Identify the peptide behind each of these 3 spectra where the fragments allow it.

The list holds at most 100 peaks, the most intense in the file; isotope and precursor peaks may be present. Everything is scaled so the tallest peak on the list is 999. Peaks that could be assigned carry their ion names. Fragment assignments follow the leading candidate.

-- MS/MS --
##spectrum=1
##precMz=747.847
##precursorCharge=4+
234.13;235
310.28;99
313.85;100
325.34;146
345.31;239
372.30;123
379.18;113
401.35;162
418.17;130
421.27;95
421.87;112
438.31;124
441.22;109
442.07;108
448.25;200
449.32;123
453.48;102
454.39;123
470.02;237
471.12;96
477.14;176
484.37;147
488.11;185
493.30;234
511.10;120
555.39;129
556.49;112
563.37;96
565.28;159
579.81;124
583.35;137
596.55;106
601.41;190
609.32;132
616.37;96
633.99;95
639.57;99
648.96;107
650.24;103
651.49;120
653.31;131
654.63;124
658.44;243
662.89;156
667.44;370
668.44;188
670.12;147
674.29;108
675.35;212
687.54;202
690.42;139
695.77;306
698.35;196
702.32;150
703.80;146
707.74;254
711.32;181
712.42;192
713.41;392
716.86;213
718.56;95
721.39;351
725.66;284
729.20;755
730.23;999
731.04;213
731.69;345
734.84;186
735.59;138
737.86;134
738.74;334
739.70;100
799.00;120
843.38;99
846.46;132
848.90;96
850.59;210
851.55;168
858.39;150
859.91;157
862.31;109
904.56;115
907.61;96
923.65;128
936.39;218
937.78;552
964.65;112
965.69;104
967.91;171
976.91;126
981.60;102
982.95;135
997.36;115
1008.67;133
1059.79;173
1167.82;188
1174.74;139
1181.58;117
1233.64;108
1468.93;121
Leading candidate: unassigned

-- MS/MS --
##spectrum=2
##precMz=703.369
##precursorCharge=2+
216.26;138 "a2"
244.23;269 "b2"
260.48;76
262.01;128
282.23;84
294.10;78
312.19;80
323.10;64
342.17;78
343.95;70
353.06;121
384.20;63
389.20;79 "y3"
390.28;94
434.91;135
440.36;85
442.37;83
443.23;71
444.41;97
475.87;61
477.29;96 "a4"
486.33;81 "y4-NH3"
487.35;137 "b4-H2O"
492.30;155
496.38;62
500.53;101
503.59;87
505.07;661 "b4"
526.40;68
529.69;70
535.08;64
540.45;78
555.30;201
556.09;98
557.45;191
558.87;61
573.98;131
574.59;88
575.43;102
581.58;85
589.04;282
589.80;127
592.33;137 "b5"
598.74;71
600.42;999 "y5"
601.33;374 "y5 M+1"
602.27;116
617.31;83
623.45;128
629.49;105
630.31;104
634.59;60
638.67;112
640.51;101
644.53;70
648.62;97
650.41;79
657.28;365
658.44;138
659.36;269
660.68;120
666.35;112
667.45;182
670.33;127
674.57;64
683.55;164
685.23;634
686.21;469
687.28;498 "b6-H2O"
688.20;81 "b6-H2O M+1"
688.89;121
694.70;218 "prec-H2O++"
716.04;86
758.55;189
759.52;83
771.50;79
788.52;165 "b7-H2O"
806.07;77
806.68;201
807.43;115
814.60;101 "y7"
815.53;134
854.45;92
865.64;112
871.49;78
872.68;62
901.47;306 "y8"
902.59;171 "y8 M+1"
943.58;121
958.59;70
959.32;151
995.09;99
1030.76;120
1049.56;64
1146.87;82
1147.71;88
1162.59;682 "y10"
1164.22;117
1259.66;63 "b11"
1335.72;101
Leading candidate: [Carbamidomethyl]-SVNFSLTPNEIK
Probability: 0.65
Close rivals: none in contention

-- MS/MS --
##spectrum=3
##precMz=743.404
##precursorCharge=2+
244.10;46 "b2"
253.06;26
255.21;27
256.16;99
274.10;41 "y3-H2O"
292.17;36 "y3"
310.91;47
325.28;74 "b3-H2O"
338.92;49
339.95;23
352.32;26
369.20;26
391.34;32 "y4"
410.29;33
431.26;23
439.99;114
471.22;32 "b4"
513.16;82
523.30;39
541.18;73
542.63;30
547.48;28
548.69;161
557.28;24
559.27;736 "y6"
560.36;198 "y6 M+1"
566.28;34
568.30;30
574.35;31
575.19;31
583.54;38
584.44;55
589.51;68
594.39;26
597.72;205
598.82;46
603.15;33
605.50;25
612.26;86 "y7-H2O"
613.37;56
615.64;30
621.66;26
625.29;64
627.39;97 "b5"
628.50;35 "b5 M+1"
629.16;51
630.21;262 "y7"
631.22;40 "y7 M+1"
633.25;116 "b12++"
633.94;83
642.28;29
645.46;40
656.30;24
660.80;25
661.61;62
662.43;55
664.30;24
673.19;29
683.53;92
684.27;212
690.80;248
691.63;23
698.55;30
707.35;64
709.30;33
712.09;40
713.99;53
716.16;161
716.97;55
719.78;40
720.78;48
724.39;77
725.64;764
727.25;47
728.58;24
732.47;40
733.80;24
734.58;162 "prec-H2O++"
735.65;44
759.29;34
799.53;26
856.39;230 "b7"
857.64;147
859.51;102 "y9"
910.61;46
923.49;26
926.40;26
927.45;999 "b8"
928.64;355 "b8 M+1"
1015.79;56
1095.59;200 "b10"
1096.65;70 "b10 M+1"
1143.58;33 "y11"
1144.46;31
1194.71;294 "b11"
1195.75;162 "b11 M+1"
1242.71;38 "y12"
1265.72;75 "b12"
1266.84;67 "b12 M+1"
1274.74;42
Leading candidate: [Carbamidomethyl]-VSVQRTQAPAVATT
Probability: 0.60
Close rivals: none in contention

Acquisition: Sample from Mus musculus. Anti-FLAG immunopurification from whole cell extracts, SDS-PAGE with silver staining, in-gel digestion, shotgun LC-MS/MS on an LTQ Orbitrap. Protease: trypsin. Instrument used: LTQ Orbitrap. Low-resolution MS/MS; allow 0.5 m/z on fragment masses.